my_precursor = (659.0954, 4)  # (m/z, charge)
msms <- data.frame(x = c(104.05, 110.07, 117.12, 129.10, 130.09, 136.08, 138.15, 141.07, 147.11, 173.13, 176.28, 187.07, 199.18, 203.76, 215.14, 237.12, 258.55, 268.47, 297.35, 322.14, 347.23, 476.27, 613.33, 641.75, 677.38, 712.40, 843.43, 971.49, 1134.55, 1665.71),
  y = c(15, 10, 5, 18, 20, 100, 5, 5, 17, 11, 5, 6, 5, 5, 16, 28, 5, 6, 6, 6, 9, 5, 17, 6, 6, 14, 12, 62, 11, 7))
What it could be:
- ADVKREGTDLSIITYGAMVHESLK: 90%
Modifications: none
Calculated monoisotopic mass: 2632.3531 Da
Share of listed intensity explained: 76%
Backbone bonds with an ion: 9 of 23
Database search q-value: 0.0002
Source protein: Pyruvate dehydrogenase E1 component subunit beta (pdhB, P21882)
Location: 196-219
Taxon: Bacillus subtilis
Explained peaks: 104.05 -> immonium M, 110.07 -> immonium H, 129.10 -> y1-H2O, 130.09 -> y1-NH3, 136.08 -> immonium Y, 147.11 -> y1, 187.07 -> b2, 215.14 -> internal IT, 322.14 -> internal TYG, 347.23 -> y3, 476.27 -> y4, 613.33 -> y5, 712.40 -> y6, 843.43 -> y7, 971.49 -> y9, 1134.55 -> y10

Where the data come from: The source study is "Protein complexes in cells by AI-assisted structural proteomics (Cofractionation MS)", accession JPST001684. The sample was obtained from Bacillus subtilis subsp. subtilis str. 168. Conditions of this sample: strain: 168. The protein sample was treated with trypsin for digestion. Acquisition instrument: Q Exactive.